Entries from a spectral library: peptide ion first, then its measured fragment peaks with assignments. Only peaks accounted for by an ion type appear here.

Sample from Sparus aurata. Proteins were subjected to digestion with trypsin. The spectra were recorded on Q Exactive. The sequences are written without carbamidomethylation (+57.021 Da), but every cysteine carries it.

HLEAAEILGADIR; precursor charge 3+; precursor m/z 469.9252
(102.06, 29) [imm(E)]  (110.07, 63) [imm(H)]  (158.09, 18) [y1-NH3]  (175.12, 35) [y1]  (251.15, 36) [b2]  (288.20, 100) [y2]  (451.23, 21) [b4]  (522.27, 26) [b5]
(531.29, 83) [y5]  (644.37, 38) [y6]  (651.31, 75) [b6]
P(correct): 0.99

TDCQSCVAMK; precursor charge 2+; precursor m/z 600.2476
(84.04, 60) [imm(Q-NH3)]  (84.08, 76) [imm(K-NH3)]  (88.04, 17) [imm(D)]  (101.07, 57) [imm(Q)]  (104.05, 19) [imm(M)]  (129.10, 100) [y1-H2O]  (130.09, 37) [y1-NH3]  (133.04, 69) [imm(C(cam))]
(147.11, 81) [y1]  (189.09, 31) [a2]  (217.08, 25) [b2]  (278.15, 18) [y2]  (349.19, 45) [y3]  (492.21, 15) [y8++]  (695.32, 38) [y6]  (806.35, 24) [y7-NH3]
(983.41, 14) [y8]
P(correct): 0.99